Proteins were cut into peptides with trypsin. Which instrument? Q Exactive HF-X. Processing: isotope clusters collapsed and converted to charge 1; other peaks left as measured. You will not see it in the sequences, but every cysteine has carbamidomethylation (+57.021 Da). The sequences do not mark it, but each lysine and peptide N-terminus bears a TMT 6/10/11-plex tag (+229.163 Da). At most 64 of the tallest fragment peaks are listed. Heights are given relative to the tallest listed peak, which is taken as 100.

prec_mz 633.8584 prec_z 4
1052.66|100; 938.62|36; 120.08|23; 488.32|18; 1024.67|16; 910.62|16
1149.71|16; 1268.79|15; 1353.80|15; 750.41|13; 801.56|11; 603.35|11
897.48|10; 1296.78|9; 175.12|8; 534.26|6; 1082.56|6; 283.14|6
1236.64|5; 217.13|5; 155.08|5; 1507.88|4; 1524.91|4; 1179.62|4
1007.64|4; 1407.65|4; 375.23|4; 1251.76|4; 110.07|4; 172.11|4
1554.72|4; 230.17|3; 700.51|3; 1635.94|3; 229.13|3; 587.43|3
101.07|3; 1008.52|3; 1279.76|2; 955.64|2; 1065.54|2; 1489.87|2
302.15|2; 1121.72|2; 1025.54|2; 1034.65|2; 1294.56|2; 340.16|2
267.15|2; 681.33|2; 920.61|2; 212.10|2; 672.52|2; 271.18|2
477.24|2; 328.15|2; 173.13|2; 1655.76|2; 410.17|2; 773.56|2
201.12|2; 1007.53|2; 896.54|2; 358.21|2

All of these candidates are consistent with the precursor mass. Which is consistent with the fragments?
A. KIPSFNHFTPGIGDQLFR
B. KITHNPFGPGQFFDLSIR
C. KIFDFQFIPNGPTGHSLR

The answer is B, KITHNPFGPGQFFDLSIR. b and y ions that find a matching peak: 3 for A, 20 for B and 4 for C.

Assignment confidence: confident
Ions assigned: 1052.66 = b5 | 938.62 = b4 | 120.08 = imm F | 488.32 = y4 | 1024.67 = a5 | 910.62 = a4 | 1149.71 = b6 | 1268.79 = a7 | 1353.80 = b8 | 750.41 = y6 | 801.56 = b3 | 603.35 = y5 | 897.48 = y7 | 1296.78 = b7 | 175.12 = y1 | 1082.56 = y9 | 283.14 = int(PGQ) | 1236.64 = y11 | 155.08 = int(GP) | 1507.88 = b10 | 1179.62 = y10 | 375.23 = y3 | 110.07 = imm H | 230.17 = tag ion | 700.51 = b2 | 1635.94 = b11 | 587.43 = b1 | 101.07 = imm Q | 1008.52 = y8-NH3 | 1279.76 = b7-NH3 | 1065.54 = y9-NH3 | 1489.87 = b10-H2O | 302.15 = int(PFG) | 1121.72 = a6 | 1025.54 = y8 | 1034.65 = b5-H2O | 340.16 = int(GPGQ) | 920.61 = b4-H2O | 212.10 = int(NP) | 672.52 = a2 | 271.18 = y2-NH3 | 173.13 = int(LS-CO) | 410.17 = int(FFD) | 773.56 = a3 | 201.12 = int(LS) | 1007.53 = y8-H2O | 358.21 = y3-NH3